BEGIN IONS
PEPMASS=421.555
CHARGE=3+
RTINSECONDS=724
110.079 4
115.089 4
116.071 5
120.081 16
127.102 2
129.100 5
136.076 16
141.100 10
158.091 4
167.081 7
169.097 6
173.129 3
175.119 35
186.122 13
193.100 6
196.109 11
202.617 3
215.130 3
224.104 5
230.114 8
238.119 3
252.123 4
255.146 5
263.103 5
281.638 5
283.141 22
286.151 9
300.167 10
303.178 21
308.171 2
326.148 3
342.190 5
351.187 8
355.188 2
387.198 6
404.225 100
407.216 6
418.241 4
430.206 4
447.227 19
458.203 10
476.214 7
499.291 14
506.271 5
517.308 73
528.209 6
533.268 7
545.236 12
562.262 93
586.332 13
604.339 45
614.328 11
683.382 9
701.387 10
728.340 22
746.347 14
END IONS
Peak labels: 175.119: y1, 303.178: y2, 404.225: y3, 202.617: y3(2+), 517.308: y4, 604.339: y5, 701.387: y6, 300.167: b2, 562.262: b4, 281.638: b4(2+), 746.347: b6, 158.091: y1-NH3, 286.151: y2-NH3, 387.198: y3-NH3, 586.332: y5-H2O, 683.382: y6-H2O, 283.141: b2-NH3, 430.206: b3-NH3, 545.236: b4-NH3, 728.340: b6-H2O, 230.114: int TQ, 263.103: int FD, 120.081: imm. F
Candidates:
* [+57.0215]-NKFDPSLTQR, more likely than not, 65%
* NK[+57.0215]FDPSLTQR, less likely, 10%
The peaks do not settle the modification site.

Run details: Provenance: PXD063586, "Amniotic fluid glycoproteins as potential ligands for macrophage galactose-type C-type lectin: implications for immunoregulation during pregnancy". Species sampled: Homo sapiens. Recorded for this sample: material: amniotic fluid. Proteins were subjected to digestion with trypsin. Data acquired on Orbitrap Exploris 480.